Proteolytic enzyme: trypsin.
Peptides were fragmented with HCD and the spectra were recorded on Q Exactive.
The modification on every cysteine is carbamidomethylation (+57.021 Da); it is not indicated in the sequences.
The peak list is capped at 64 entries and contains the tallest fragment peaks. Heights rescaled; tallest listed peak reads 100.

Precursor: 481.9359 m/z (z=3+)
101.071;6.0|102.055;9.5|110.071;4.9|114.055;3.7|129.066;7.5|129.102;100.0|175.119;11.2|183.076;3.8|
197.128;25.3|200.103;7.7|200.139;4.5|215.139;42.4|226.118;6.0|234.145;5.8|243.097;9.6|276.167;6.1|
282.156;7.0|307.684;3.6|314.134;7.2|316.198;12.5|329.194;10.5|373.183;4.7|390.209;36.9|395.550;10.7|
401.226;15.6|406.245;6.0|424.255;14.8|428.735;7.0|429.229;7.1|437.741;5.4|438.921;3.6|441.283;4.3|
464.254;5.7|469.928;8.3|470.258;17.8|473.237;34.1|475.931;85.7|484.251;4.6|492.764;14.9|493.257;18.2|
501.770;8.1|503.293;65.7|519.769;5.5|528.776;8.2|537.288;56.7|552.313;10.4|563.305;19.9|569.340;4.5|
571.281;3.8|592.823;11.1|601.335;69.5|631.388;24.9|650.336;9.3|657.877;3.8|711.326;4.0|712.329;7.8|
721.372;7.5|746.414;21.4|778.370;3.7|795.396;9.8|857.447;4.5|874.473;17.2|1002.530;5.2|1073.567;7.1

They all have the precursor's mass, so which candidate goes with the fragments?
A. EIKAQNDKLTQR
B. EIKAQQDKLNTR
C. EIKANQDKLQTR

Option B, EIKAQQDKLNTR. Ion matches (b and y): 10 for A, 15 for B and 9 for C.

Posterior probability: 99%
Interpreted peaks:
- 175.119: y1 +R
- 276.167: y2 +T
- 390.209: y3 +N
- 503.293: y4 +L
- 631.388: y5 +K
- 316.198: y5 2+
- 746.414: y6 +D
- 874.473: y7 +Q
- 437.741: y7 2+
- 1002.530: y8 +Q
- 501.770: y8 2+
- 1073.567: y9 +A
- 537.288: y9 2+
- 601.335: y10 2+ +K
- 401.226: y10 3+
- 657.877: y11 2+ +I
- 438.921: y11 3+
- 373.183: y3-NH3
- 307.684: y5-NH3 2+
- 857.447: y7-NH3
- 428.735: y7-H2O 2+
- 429.229: y7-NH3 2+
- 492.764: y8-H2O 2+
- 493.257: y8-NH3 2+
- 528.776: y9-NH3 2+
- 592.823: y10-NH3 2+
- 424.255: b4-H2O
- 552.313: b5-H2O
- 795.396: b7-H2O
- 102.055: a1
- 215.139: a2
- 475.931: p-H2O 3+
- 200.103: int(AQ)
- 200.139: int(KA)
- 441.283: int(IKAQ)
- 101.071: imm(Q)